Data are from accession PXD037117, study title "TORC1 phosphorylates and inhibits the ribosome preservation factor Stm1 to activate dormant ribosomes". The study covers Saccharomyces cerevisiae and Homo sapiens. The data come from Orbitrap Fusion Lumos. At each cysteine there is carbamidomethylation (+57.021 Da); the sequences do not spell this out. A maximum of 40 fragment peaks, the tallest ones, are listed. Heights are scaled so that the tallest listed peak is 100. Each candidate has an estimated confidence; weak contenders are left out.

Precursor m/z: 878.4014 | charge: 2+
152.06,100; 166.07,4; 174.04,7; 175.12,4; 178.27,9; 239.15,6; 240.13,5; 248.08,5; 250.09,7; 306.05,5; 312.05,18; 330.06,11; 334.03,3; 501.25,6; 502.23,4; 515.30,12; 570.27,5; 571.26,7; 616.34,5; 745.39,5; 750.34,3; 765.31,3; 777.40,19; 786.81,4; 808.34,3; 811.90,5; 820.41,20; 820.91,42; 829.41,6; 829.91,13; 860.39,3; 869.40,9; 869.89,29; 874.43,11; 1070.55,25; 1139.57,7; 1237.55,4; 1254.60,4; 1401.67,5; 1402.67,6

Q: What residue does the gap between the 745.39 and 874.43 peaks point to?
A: The spacing of 129.04 matches glutamate (E), whose residue mass is 129.04.

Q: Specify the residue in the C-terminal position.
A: It is arginine (R).

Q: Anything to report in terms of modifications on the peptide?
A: Yes. Modification entry: phosphorylation on S5.

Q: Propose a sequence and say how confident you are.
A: QKFDS[+79.9663]PVEETPATAR (99%)

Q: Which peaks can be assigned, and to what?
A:
869.89  precursor-NH3++
1070.55  y10
515.30  y5
874.43  y8
869.40  precursor-H2O++
1139.57  y11-H3PO4
829.41  precursor-H3PO4++
239.15  b2-H2O
501.25  b4-H2O
1402.67  y13-H3PO4 13C
745.39  y7
1401.67  y13-H3PO4
240.13  b2-NH3
616.34  y6
502.23  b4-NH3
175.12  y1
1237.55  y11
1254.60  y12-H3PO4
765.31  b6-H2O

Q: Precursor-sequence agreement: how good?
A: From the calculated m/z, 878.4011, an error of +0.3 ppm follows.